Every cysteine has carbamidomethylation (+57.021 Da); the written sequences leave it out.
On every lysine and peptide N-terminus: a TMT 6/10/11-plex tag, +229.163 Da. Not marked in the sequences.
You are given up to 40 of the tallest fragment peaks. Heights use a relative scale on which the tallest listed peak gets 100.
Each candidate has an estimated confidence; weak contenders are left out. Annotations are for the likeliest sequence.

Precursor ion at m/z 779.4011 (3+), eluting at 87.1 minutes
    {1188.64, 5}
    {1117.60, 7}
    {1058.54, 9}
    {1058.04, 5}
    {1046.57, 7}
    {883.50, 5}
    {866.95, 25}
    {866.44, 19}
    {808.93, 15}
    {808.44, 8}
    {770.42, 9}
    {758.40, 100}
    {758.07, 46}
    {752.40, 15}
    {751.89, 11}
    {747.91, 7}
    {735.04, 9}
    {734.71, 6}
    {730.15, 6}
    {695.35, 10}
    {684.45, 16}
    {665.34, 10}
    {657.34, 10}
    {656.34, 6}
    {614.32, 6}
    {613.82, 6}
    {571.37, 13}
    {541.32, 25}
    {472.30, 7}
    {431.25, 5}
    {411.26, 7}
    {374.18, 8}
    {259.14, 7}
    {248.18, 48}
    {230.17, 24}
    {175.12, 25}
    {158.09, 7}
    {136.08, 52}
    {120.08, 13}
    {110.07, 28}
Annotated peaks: 120.08 (immonium F), 136.08 (immonium Y), 158.09 (y1-NH3), 175.12 (y1), 230.17 (intact tag), 259.14 (y2-NH3), 541.32 (b3-CH4SO), 656.34 (b4-CH4SO), 657.34 (y5), 758.07 (precursor-CH4SO 3+), 758.40 (precursor-CH4SO 3+ iso1), 770.42 (y6), 808.93 (y14 2+), 866.44 (y15 2+), 866.95 (y15 2+ iso1), 883.50 (y7), 1046.57 (y8), 1117.60 (y9), 1188.64 (y10)
Ranking:
1. M(+15.99)LDDRGNTAAYLLYAFTR, probability 99%
Mods: oxidation on M1; Elemental formula: C101[13C]4H163N26[15N]O31S; Mass error: -0.8 ppm; Cleavages seen: 9 of 17; Protein match: Arginine--tRNA ligase, cytoplasmic (Rars1, Q9D0I9); Location: 523-540; Residues the ladder does not order: M1-D3, R5-T8, Y14-T17

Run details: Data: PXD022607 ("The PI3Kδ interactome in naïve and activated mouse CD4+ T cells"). The analysed material came from Mus musculus. The sample: material: CD4+ T cell blasts; extract: streptavidin affinity purification; mixed: p110δ-AviTag vs control pull-down, unstimulated vs TCR-stimulated. Proteins were cut into peptides with trypsin. Run on Q Exactive Plus, fragmented with HCD.